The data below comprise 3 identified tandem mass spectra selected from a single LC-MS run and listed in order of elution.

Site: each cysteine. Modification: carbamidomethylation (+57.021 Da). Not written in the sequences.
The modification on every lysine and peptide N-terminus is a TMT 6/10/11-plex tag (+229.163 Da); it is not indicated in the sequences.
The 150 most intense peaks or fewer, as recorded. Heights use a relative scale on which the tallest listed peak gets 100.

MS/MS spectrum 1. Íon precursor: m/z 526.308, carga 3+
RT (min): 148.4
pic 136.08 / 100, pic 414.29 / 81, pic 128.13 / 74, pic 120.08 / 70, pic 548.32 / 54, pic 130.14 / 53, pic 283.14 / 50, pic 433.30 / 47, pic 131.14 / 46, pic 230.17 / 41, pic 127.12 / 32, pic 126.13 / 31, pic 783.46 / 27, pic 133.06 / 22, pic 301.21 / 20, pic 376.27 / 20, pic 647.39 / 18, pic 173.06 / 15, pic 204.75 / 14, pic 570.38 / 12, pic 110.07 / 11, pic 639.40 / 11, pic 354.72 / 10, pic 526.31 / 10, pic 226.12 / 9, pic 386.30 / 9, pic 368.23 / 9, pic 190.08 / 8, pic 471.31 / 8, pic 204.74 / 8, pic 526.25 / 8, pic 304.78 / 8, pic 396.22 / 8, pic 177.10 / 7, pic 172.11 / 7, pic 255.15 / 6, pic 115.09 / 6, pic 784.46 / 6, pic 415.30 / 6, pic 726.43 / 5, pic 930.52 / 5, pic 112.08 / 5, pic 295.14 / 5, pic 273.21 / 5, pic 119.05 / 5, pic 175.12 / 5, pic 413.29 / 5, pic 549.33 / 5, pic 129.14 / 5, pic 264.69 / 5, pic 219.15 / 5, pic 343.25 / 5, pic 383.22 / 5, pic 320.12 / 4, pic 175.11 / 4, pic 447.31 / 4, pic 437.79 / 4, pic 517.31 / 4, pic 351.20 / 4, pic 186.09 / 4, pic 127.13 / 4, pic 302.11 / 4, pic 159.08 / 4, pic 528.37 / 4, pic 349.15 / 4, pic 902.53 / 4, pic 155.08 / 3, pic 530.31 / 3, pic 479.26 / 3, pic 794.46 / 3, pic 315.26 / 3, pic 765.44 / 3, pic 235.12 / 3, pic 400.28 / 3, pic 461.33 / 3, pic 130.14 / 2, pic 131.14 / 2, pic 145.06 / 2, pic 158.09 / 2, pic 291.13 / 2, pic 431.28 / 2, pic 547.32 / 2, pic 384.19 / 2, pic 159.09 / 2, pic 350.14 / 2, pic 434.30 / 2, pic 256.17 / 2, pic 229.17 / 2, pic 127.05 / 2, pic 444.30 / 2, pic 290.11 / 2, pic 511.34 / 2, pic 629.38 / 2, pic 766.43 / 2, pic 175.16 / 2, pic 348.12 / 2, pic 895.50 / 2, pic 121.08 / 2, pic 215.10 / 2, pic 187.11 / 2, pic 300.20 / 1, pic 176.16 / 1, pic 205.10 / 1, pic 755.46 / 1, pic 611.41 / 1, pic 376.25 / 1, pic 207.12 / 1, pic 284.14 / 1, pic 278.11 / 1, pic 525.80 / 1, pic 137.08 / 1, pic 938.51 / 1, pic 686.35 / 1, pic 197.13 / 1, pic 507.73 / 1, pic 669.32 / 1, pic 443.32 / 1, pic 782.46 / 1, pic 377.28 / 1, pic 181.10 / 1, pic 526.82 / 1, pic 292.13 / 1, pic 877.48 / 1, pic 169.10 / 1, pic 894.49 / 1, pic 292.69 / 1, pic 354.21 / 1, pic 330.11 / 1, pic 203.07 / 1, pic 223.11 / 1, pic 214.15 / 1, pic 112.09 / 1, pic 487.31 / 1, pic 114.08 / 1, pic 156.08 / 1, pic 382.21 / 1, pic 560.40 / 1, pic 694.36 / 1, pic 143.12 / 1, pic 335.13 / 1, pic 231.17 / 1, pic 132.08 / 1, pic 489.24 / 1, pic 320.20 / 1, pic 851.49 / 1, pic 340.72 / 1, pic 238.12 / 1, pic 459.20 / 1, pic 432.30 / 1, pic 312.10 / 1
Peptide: AIPQSGFVDGK
Match confidence: 0.99
Cleavages seen: 10 of 10 | From protein: Myosin (A0A023PPQ5) | Position in protein: 729-739 | Measured neutral mass: 1575.902 Da
Interpreted peaks: 376.27: y(1); 433.30: y(2); 548.32: y(3); 647.39: y(4); 794.46: y(5); 851.49: y(6); 938.51: y(7); 301.21: b(1); 414.29: b(2); 511.34: b(3); 639.40: b(4); 726.43: b(5); 783.46: b(6); 930.52: b(7); 530.31: y(3)-H2O; 629.38: y(4)-H2O; 765.44: b(6)-H2O; 766.43: b(6)-NH3; 273.21: a(1); 386.30: a(2); 611.41: a(4); 755.46: a(6); 902.53: a(7); 526.31: prec³⁺; 127.05: internal-SG-H2O; 145.06: internal-SG; 173.06: internal-DG; 177.10: internal-GF-CO; 187.11: internal-VD-CO; 205.10: internal-GF; 215.10: internal-VD; 226.12: internal-PQ; 292.13: internal-SGF; 120.08: immonium F; 230.17: intact tag; 126.13: reporter ion; 127.12: reporter ion; 127.13: reporter ion; 128.13: reporter ion; 129.14: reporter ion; 130.14: reporter ion; 130.14: reporter ion; 131.14: reporter ion; 131.14: reporter ion; 121.08: immonium F M+1; 231.17: intact tag M+1; 377.28: y(1) M+1; 415.30: b(2) M+1; 434.30: y(2) M+1; 549.33: y(3) M+1; 784.46: b(6) M+1

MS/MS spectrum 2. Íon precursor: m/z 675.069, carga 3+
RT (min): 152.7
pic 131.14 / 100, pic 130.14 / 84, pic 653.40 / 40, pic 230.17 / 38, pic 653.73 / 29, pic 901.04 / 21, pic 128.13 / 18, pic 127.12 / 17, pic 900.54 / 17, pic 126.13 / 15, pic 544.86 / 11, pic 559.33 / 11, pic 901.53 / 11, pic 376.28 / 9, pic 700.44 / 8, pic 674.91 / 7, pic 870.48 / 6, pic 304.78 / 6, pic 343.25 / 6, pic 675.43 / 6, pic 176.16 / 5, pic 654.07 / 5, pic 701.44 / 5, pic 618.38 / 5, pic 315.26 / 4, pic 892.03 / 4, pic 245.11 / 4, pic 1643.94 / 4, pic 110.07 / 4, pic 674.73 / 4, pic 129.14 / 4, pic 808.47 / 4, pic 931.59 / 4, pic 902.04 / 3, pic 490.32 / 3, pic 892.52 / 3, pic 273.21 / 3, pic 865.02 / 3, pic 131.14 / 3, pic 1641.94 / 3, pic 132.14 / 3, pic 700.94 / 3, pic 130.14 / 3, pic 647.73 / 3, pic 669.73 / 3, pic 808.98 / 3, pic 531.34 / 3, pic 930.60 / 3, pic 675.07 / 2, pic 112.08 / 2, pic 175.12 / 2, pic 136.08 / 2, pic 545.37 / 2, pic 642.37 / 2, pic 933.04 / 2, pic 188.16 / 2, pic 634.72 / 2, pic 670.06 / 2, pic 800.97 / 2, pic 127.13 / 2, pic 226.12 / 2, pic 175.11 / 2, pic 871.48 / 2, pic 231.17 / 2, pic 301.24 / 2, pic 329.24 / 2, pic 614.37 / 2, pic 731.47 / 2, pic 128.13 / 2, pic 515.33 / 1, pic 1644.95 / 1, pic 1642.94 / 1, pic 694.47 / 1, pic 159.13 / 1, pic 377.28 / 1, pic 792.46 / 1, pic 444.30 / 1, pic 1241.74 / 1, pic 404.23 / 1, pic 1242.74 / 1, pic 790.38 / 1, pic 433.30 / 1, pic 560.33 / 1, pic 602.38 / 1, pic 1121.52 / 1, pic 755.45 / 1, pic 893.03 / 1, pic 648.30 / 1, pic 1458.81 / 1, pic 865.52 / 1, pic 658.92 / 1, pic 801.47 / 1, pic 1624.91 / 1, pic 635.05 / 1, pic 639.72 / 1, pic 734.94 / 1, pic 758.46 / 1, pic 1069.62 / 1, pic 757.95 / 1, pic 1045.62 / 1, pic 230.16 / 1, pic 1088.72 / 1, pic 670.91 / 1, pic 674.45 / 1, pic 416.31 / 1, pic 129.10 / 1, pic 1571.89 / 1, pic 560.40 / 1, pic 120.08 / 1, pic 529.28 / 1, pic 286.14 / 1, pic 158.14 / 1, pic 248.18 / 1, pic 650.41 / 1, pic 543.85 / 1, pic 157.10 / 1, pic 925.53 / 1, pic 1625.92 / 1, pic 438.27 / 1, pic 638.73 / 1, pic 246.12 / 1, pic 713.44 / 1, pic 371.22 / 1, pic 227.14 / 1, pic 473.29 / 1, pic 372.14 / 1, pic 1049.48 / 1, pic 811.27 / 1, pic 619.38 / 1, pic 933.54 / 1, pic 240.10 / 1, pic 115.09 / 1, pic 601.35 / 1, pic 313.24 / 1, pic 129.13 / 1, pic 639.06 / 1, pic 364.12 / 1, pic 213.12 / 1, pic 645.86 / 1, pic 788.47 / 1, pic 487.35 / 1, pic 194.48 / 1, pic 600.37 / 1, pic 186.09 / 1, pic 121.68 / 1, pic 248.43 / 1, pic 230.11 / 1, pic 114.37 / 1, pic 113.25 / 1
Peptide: LTDM(ox)IDKLQNK with an M+1 precursor
Match confidence: 0.99
Cleavages seen: 10 of 10 | From protein: Myosin (A0A023PPQ5) | Position in protein: 1864-1874 | Measured neutral mass: 2022.185 Da (M+1 peak)
Interpreted peaks: 376.28: y(1); 490.32: y(2); 618.38: y(3); 731.47: y(4); 1088.72: y(5); 544.86: y(5)²⁺; 602.38: y(6)²⁺; 658.92: y(7)²⁺; 343.25: b(1); 444.30: b(2); 559.33: b(3); 473.29: y(2)-NH3; 600.37: y(3)-H2O; 601.35: y(3)-NH3; 650.41: y(7)-NH3²⁺; 642.37: b(4)-CH4SO; 755.45: b(5)-CH4SO; 870.48: b(6)-CH4SO; 315.26: a(1); 416.31: a(2); 531.34: a(3); 653.40: prec-CH4SO³⁺; 674.73: prec³⁺; 230.17: intact tag; 126.13: reporter ion; 127.12: reporter ion; 127.13: reporter ion; 128.13: reporter ion; 128.13: reporter ion; 129.13: reporter ion; 129.14: reporter ion; 130.14: reporter ion; 130.14: reporter ion; 131.14: reporter ion; 131.14: reporter ion; 132.14: reporter ion M+1; 231.17: intact tag M+1; 377.28: y(1) M+1; 545.37: y(5)²⁺ M+1; 560.33: b(3) M+1; 619.38: y(3) M+1; 653.73: prec-CH4SO³⁺ M+1; 654.07: prec-CH4SO³⁺ M+2; 675.07: prec³⁺ M+1; 871.48: b(6)-CH4SO M+1

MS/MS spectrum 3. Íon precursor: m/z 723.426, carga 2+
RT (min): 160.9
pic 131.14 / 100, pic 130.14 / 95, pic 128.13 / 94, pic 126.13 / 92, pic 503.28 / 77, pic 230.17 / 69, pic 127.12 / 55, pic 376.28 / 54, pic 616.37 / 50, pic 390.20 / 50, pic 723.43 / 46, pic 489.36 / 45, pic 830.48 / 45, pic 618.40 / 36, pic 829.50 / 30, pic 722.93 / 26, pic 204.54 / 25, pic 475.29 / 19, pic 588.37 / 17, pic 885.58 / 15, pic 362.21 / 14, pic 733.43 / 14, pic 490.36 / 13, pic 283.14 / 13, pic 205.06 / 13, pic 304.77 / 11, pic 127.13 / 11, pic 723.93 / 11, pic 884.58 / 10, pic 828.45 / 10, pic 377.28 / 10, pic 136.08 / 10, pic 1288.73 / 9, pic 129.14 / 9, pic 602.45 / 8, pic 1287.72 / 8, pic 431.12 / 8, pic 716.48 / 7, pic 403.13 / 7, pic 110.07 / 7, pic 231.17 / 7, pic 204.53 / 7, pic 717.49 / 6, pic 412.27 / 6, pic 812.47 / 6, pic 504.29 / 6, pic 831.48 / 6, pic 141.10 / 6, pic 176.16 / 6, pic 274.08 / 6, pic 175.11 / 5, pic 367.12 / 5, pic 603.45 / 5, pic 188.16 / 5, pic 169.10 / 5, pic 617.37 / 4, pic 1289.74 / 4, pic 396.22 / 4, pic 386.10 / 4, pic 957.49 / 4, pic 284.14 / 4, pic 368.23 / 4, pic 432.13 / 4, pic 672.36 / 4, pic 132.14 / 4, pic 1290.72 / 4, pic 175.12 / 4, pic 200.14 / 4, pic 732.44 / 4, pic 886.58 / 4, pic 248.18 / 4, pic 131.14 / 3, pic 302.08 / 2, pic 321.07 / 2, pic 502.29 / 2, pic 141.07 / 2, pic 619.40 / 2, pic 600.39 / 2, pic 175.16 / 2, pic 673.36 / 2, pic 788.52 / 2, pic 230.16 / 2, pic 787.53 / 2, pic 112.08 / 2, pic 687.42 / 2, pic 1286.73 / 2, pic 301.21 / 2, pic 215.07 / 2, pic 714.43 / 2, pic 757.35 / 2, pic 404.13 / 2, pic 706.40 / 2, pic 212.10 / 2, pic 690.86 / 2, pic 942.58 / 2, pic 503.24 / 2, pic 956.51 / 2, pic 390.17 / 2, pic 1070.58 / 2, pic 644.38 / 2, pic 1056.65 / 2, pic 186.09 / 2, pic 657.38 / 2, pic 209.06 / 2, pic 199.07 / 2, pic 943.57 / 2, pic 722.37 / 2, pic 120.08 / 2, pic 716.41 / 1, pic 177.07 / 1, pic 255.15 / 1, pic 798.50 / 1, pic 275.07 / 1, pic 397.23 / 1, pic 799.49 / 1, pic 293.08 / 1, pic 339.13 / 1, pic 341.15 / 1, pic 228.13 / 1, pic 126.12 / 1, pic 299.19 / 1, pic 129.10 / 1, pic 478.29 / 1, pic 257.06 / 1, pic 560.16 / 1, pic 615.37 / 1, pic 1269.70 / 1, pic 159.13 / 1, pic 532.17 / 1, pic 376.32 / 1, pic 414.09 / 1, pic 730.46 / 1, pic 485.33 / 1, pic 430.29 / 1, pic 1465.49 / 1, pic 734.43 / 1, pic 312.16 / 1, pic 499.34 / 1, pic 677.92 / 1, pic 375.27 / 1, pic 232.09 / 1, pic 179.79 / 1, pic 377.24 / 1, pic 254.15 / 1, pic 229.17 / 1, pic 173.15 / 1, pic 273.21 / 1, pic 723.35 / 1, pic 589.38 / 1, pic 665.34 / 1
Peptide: CLIPN(deam)EIK
Match confidence: 0.99
Cleavages seen: 7 of 7 | From protein: Myosin (A0A023PPQ5) | Position in protein: 672-679 | Measured neutral mass: 1444.837 Da
Interpreted peaks: 376.28: y(1); 489.36: y(2); 618.40: y(3); 733.43: y(4); 830.48: y(5); 943.57: y(6); 1056.65: y(7); 390.20: b(1); 503.28: b(2); 616.37: b(3); 828.45: b(5); 957.49: b(6); 1070.58: b(7); 600.39: y(3)-H2O; 716.41: y(4)-NH3; 812.47: y(5)-H2O; 362.21: a(1); 475.29: a(2); 588.37: a(3); 714.43: prec-H2O²⁺; 723.43: prec²⁺; 230.17: intact tag; 126.12: reporter ion; 126.13: reporter ion; 127.12: reporter ion; 127.13: reporter ion; 128.13: reporter ion; 129.14: reporter ion; 130.14: reporter ion; 131.14: reporter ion; 131.14: reporter ion; 132.14: reporter ion M+1; 231.17: intact tag M+1; 377.28: y(1) M+1; 490.36: y(2) M+1; 504.29: b(2) M+1; 589.38: a(3) M+1; 617.37: b(3) M+1; 619.40: y(3) M+1; 723.93: prec²⁺ M+1; 734.43: y(4) M+1; 831.48: y(5) M+1

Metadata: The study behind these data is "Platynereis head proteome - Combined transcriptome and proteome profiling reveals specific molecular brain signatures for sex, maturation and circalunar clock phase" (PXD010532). Taxonomy: Platynereis dumerilii. The study profiles head proteomes of the marine annelid Platynereis dumerilii across sex, sexual maturation stage (immature, premature, mature) and circalunar phase (new moon versus free-running full moon), alongside transcriptomes from the same samples. A second TMT set compared immature animals at new moon and free-running full moon to confirm the strong lunar regulation of proteins. The sample: material: head; time: immature; mixed in run: new moon and free-running full moon, immature heads. Digestion protease: trypsin. Setup: Q Exactive, HCD.